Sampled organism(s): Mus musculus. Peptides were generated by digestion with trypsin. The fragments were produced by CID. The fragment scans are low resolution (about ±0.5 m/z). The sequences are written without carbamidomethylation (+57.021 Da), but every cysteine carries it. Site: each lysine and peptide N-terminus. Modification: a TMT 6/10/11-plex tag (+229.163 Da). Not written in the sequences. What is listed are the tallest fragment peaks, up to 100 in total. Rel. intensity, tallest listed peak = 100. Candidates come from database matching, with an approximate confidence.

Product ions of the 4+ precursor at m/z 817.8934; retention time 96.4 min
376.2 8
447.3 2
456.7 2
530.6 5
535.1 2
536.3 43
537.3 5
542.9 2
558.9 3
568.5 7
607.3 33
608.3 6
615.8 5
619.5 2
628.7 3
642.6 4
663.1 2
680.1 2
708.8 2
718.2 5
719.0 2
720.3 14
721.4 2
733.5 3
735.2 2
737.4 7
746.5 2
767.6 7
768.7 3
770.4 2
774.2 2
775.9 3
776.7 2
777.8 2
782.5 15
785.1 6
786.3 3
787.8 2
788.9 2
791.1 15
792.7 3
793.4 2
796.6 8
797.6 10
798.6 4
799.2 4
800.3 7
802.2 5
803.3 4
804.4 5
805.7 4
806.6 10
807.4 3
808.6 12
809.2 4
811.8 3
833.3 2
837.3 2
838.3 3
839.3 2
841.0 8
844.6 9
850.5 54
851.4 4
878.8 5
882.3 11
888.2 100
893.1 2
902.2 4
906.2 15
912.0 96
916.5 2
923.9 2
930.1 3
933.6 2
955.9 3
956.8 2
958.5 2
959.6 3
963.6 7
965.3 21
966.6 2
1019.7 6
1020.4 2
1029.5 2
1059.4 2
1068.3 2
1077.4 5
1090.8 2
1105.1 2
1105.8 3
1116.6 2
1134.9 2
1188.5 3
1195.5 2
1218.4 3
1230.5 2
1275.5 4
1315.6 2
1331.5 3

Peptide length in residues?
Its length is 24 residues.

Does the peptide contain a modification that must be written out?
No, none to report.

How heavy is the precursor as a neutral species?
M = (m/z − 1.00728) × 4 = 3267.544 Da.

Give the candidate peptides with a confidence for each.
DRDSHEDGDYYEVDINGPEILACK (confidence 99%)

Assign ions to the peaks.
376.2 (y(1)), 536.3 (y(2)), 537.3 (y(2) M+1), 607.3 (y(3)), 608.3 (y(3) M+1), 720.3 (y(4)), 721.4 (y(4) M+1), 850.5 (b(20)+++), 882.3 (b(21)-H2O+++ or b(21)-NH3+++), 888.2 (b(21)+++), 906.2 (b(13)++), 912.0 (b(22)+++), 965.3 (b(23)+++)

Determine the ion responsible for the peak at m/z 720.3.
m/z 720.3 represents y(4), namely the last 4 residues (LACK), charge 1+.

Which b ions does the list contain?
b13, b20, b21, b22 and b23.

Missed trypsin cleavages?
1: after R2.